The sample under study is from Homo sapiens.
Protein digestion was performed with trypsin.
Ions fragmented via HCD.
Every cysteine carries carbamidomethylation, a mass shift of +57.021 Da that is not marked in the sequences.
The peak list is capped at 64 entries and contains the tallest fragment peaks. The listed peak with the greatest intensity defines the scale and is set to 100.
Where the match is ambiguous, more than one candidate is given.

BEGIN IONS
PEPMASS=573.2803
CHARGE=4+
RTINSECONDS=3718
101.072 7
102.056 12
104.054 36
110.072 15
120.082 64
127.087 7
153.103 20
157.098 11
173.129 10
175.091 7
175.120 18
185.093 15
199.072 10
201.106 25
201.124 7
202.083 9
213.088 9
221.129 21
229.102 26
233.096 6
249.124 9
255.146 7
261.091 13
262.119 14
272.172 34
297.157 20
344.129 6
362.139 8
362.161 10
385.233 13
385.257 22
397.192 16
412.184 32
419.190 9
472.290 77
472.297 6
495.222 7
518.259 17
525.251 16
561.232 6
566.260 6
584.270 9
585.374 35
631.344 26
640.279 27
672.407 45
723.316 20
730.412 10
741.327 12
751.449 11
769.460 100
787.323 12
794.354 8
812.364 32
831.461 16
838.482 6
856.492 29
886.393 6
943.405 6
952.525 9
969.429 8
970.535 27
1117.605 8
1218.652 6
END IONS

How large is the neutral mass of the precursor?
2289.092 Da, which is the difference m/z − 1.00728 multiplied by 4.

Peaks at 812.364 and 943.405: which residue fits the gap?
gap=131.041; residue=methionine (M); residue mass=131.040

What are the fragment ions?
- 175.12: y1 +R
- 272.17: y2 +P
- 385.26: y3 +L
- 472.29: y4 +S
- 585.37: y5 +L
- 672.41: y6 +S
- 769.46: y7 +P
- 385.23: y7++
- 856.49: y8 +S
- 970.54: y9 +N
- 1117.61: y10 +F
- 1218.65: y11 +T
- 229.10: b2 +PM
- 397.19: b4 +PA
- 525.25: b5 +Q
- 640.28: b6 +D
- 741.33: b7 +T
- 812.36: b8 +A
- 943.41: b9 +M
- 255.15: y2-NH3
- 751.45: y7-H2O
- 838.48: y8-H2O
- 952.53: y9-H2O
- 723.32: b7-H2O
- 794.35: b8-H2O
- 201.11: a2
- 157.10: internal-SP-CO
- 173.13: internal-SL-CO
- 185.09: internal-SP
- 201.12: internal-SL
- 202.08: internal-NS
- 221.13: internal-TF-CO
- 233.10: internal-ME-CO
- 249.12: internal-TF
- 261.09: internal-ME
- 262.12: internal-FN
- 297.16: internal-PAQ
- 344.13: internal-MET-H2O
- 362.14: internal-MET
- 412.18: internal-PAQD
- 584.27: internal-PAQDTA
- 101.07: immonium Q
- 102.06: immonium E
- 104.05: immonium M
- 120.08: immonium F

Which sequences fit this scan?
PMPAQDTAMETFNSPSLSLPR, probability 99%

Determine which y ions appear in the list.
y1, y2, y3, y4, y5, y6, y7, y8, y9, y10 and y11.

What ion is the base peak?
Ion: y7. m/z: 769.460. Corresponds to the last 7 residues (PSLSLPR), charge 1+.

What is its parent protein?
Prickle planar cell polarity protein 3 (PRICKLE3, O43900), residues 577 to 597.